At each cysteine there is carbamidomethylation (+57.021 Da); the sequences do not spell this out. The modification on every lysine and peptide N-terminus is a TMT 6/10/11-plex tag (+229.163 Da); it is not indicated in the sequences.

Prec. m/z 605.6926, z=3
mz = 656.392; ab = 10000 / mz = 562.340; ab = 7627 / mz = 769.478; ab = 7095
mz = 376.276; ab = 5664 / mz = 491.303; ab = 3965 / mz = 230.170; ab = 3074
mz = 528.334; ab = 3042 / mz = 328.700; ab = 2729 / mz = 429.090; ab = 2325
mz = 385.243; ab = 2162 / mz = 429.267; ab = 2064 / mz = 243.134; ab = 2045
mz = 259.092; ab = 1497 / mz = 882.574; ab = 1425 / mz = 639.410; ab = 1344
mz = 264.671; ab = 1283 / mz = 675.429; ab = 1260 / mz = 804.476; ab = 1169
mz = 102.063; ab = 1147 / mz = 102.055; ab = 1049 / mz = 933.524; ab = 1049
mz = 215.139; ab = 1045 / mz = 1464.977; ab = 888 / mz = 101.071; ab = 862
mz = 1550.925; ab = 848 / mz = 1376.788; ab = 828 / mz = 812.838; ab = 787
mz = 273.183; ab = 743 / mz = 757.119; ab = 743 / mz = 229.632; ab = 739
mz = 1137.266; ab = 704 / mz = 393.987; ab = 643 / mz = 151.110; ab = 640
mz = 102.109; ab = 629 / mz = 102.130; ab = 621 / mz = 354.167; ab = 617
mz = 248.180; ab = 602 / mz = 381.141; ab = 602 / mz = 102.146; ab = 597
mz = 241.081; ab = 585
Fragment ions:
376.28: y1 +K
491.30: y2 +D
562.34: y3 +A
675.43: y4 +L
429.27: b2 +QA
528.33: b3 +V
656.39: b4 +Q
769.48: b5 +I
215.14: internal-LE-CO
241.08: internal-EE-H2O
243.13: internal-LE
259.09: internal-EE
101.07: imm Q
102.06: imm E
230.17: intact tag
Suggested sequence: QAVQILEELADK
Posterior probability: 99%
Calculated monoisotopic mass: 1814.0555 Da
Mass error: +0.3 ppm
Intensity explained: 66%
Bond coverage: 8 of 11
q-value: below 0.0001
Protein match: Endophilin-A2 (Sh3gl1, O35964)
Position in protein: 228-239
Protein's organism: Rattus norvegicus
Precursor neutral mass: 1814.056 Da

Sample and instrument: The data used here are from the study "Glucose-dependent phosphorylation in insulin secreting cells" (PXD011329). The sample was sourced from Rattus norvegicus. Sample details: strain: INS-1E; material: cell lysate; medium: Krebs-Ringer bicarbonate HEPES buffer; multiplexed conditions: high glucose 16.7 mM and low glucose 2.5 mM at 5, 30 and 60 min. Digested with trypsin. Data acquired on LTQ Orbitrap Elite.